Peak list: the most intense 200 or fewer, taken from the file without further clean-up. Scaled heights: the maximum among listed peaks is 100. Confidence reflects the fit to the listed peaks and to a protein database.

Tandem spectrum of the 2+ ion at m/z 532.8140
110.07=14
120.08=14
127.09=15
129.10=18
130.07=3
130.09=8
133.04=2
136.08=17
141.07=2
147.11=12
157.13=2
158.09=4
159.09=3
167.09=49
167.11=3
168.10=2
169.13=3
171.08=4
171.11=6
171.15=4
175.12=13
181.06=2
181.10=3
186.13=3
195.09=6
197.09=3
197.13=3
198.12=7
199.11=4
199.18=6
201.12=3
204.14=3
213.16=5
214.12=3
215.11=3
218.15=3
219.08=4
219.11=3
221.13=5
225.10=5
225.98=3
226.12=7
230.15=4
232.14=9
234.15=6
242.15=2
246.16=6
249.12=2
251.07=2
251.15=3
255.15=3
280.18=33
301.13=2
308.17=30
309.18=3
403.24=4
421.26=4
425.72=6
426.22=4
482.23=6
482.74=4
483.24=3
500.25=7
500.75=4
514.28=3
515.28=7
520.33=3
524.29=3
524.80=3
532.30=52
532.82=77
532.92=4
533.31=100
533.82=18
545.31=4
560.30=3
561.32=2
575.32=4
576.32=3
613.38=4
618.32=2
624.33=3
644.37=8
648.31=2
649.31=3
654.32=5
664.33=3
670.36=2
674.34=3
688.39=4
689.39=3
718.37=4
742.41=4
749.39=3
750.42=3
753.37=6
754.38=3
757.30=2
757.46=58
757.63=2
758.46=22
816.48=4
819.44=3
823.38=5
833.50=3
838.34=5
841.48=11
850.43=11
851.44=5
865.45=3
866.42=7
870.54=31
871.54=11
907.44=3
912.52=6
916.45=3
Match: H(+57.02)IIVLAEGR [uncertain]; alternatively (+57.02)-HIIVLAEGR [outside chance]
Too few site-determining ions to place the modification firmly.
Observed mass: 1063.613 Da
Marked peaks (first sequence):
175.12 y1
232.14 y2
545.31 y5
644.37 y6
757.46 y7
870.54 y8
308.17 b2
421.26 b3
520.33 b4
833.50 b7
158.09 y1-NH3
215.11 y2-NH3
403.24 b3-H2O
167.09 a1
280.18 a2
524.29 p-NH3++
532.82 p++
213.16 internal IV
110.07 imm(H)
168.10 a1 isotope
309.18 b2 isotope
758.46 y7 isotope
871.54 y8 isotope

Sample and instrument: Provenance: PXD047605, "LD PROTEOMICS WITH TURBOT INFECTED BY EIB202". Species sampled: Scophthalmus maximus. Liver homogenised in sucrose buffer, lipid droplets purified by ultracentrifugation and washing, proteins extracted; 4D label-free LC-MS/MS on Q Exactive HF. Sample details: material: liver lipid droplets; time: 48 hours post-injection; treatment: PBS injection (control). Digested with trypsin. The instrument in this experiment was Q Exactive HF; ions were fragmented by HCD.